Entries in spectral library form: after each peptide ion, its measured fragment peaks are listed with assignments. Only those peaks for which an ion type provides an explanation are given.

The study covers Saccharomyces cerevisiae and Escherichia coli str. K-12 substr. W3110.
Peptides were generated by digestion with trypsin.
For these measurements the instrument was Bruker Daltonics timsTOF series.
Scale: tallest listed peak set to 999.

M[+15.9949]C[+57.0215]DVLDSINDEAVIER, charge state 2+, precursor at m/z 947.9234
308.0735 35 b(2)
417.2463 84 y(3)
494.1750 72 a(4)
516.3217 60 y(4)
522.1638 77 b(4)
529.7758 23 y(9)²⁺
607.2577 67 a(5)
635.2520 53 b(5)
750.2748 47 b(6)
831.4042 29 y(7)
837.3112 42 b(7)
945.4586 62 y(8)
1058.5430 49 y(9)
1145.5754 42 y(10)
1260.6053 100 y(11)
1373.7050 60 y(12)
1894.8405 999 parent
P(correct): 99%

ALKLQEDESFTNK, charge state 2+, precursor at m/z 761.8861
362.1999 197 y(3)
398.3121 101 a(4)
408.2964 125 b(4)-H2O
426.3091 569 b(4)
554.3610 420 b(5)
596.3049 337 y(5)
655.4142 117 a(6)
661.3231 153 y(11)-NH3²⁺
669.8301 999 y(11)²⁺
683.3993 218 b(6)
725.3438 150 y(6)
798.4291 173 b(7)
969.4138 752 y(8)
1080.4558 555 y(9)-NH3
1161.5769 160 b(10)
1210.5557 633 y(10)
1321.6042 385 y(11)-NH3
1338.6592 200 y(11)
1451.7255 765 y(12)
P(correct): 99%